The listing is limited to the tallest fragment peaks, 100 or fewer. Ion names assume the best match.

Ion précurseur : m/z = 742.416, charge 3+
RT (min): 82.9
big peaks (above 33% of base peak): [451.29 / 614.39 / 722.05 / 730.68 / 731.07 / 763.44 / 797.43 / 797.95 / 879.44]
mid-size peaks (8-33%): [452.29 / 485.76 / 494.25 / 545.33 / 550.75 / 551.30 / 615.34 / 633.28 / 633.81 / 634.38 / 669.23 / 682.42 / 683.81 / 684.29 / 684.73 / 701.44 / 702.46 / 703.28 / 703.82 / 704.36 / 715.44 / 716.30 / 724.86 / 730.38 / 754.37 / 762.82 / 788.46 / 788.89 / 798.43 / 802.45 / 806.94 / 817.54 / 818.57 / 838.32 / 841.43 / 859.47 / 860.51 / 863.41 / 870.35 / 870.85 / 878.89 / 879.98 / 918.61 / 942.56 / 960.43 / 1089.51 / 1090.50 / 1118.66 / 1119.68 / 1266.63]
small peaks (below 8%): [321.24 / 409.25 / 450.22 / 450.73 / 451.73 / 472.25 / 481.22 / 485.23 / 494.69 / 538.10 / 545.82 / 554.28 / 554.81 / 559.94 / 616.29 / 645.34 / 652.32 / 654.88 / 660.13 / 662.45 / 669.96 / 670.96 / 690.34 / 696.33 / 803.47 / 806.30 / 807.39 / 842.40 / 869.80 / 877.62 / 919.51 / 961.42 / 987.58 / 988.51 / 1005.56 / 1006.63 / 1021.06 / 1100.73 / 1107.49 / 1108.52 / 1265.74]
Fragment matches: 451.29 y1 | 494.25 b8-H2O++ | 554.28 y7++ | 559.94 b9++ | 614.39 y2 | 615.34 y2 isotope | 633.81 b10++ | 683.81 b11++ | 701.44 y3 | 704.36 b5 | 762.82 b13++ | 802.45 y4 | 803.47 y4 isotope | 817.54 b6 | 818.57 b6 isotope | 841.43 y5-H2O | 842.40 y5-H2O isotope | 859.47 y5 | 860.51 y5 isotope | 918.61 b7 | 919.51 b7 isotope | 942.56 y6-H2O | 960.43 y6 | 961.42 y6 isotope | 987.58 b8-H2O | 988.51 b8-H2O isotope | 1005.56 b8 | 1089.51 y7-H2O | 1107.49 y7 | 1108.52 y7 isotope | 1118.66 b9 | 1265.74 b10
ID: [TMTpro]-SLAGAITSLM[Oxidation]TGTSYK[TMTpro]
Match confidence: 99%
Theoretical neutral mass: 2224.2270 Da; Intensity explained: 34%; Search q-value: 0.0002; From protein: Vitamin B12-dependent ribonucleotide reductase (KY5_5933, A0A291QGW1)

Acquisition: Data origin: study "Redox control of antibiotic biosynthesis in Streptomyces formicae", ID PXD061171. Derived from Streptomyces formicae. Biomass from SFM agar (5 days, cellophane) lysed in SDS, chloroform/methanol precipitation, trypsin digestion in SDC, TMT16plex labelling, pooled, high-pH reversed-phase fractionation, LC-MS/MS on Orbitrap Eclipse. Recorded for this sample: material: whole-cell biomass; medium: SFM agar; time: 5 days growth. Proteolysis was carried out with trypsin. Precursors were fragmented using CID; instrument: Orbitrap Eclipse. Fragment tolerance: 0.5 m/z.